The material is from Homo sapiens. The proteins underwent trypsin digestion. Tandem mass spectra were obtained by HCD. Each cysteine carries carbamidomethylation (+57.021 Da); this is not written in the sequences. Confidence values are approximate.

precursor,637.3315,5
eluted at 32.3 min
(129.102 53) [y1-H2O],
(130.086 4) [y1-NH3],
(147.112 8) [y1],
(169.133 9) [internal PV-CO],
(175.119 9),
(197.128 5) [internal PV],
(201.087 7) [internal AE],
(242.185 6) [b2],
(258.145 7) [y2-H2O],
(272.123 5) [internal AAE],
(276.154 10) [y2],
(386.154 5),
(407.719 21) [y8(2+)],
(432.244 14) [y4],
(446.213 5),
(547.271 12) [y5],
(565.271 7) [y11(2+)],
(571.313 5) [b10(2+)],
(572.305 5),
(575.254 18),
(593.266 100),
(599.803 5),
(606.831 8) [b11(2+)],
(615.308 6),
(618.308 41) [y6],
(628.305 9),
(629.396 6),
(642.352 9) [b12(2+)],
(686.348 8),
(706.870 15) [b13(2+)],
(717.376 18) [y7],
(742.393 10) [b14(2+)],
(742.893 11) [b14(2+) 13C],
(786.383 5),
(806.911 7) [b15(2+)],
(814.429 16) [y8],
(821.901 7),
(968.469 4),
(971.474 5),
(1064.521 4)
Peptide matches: {"LKGEKKDDVQAAEAEANKKDEAPVADGVEK": "confident, 99%"}
Modifications: none | Calculated monoisotopic mass: 3181.6103 Da | Precursor error: +3.4 ppm | Cleavages seen: 15 of 29 | Protein's organism: Homo sapiens | Order taken from the database: L1-K2, G3-Q10, A16-K19, D20-A22, G27-V28